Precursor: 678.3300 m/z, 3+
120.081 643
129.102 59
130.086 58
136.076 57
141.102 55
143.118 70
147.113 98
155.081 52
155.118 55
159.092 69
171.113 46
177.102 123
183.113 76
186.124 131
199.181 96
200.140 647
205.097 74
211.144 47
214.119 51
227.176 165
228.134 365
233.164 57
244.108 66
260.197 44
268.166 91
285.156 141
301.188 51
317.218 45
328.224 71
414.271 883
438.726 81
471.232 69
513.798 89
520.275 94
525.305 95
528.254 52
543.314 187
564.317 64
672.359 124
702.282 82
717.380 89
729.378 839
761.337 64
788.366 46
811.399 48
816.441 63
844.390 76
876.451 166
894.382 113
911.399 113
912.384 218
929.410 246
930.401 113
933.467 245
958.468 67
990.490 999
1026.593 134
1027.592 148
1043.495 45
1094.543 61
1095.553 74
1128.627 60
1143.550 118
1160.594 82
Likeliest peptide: NIGWGTDQGIGGFGEEPGIK with an M+1 precursor, 90%
Elemental formula: C90H134N24O30
Monoisotopic mass: 2030.9698 Da
Matched intensity: 73%
Protein match: Immediate early response 3-interacting protein 1 (IER3IP1, Q9Y5U9)
Residues: 30-49
Organism: Homo sapiens
Measured neutral mass: 2031.968 Da (M+1 peak)
Interpreted peaks: Imm-F 120.081, y1-H2O+ 129.102, y1-NH3+ 130.086, internal IG-CO 143.118, y1+ 147.113, internal PG 155.081, Imm-W 159.092, internal IG 171.113, internal GF-CO 177.102, a2+ 200.140, internal GF 205.097, b2+ 228.134, internal GW 244.108, y2+ 260.197, internal PGI 268.166, b3+ 285.156, y3+ 317.218, y4+ 414.271, y8++ 438.726, b4+ 471.232, y5-H2O+ 525.305, b5+ 528.254, y5+ 543.314, y6+ 672.359, y7+ 729.378, y8+ 876.451, b9-H2O+ 911.399, b9-NH3+ 912.384, b9+ 929.410, y9+ 933.467, y10+ 990.490, y12+ 1160.594

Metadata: Sample: Homo sapiens. The peptides result from digestion with trypsin. Fragmented using HCD.